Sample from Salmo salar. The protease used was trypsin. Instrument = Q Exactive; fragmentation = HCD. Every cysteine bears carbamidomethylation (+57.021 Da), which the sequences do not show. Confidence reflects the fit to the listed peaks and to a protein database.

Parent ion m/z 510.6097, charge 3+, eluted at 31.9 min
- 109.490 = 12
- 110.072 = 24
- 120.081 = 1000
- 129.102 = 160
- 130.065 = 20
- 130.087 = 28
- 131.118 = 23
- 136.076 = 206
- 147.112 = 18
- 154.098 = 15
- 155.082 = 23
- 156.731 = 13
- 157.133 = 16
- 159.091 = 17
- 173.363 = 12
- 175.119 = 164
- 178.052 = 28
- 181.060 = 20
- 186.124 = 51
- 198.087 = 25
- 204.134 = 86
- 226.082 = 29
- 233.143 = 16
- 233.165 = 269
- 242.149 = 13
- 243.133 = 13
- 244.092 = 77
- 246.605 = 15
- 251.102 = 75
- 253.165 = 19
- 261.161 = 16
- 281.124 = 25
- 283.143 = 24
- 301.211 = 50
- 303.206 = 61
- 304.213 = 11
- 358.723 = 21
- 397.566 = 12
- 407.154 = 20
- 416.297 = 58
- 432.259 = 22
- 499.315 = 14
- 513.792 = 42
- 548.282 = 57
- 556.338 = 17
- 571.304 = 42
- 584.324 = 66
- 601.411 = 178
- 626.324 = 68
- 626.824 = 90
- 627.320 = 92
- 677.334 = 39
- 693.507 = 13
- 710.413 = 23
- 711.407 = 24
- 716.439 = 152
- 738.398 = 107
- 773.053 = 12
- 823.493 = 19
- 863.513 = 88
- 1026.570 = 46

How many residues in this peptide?
Its length is 12 residues.

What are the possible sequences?
FLQDYFDGKLKR 99%

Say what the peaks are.
120.081 -> imm. F, 136.076 -> imm. Y, 175.119 -> y1, 186.124 -> internal GK, 233.165 -> a2, 242.149 -> internal LQ, 244.092 -> internal QD, 261.161 -> b2, 301.211 -> y5²⁺, 358.723 -> y6²⁺, 407.154 -> internal QDY, 416.297 -> y3, 432.259 -> y7²⁺, 513.792 -> y8²⁺, 571.304 -> y9²⁺, 601.411 -> y5, 626.324 -> y10-H2O²⁺, 626.824 -> y10-NH3²⁺, 627.320 -> y10-NH3²⁺+i, 716.439 -> y6, 863.513 -> y7, 1026.570 -> y8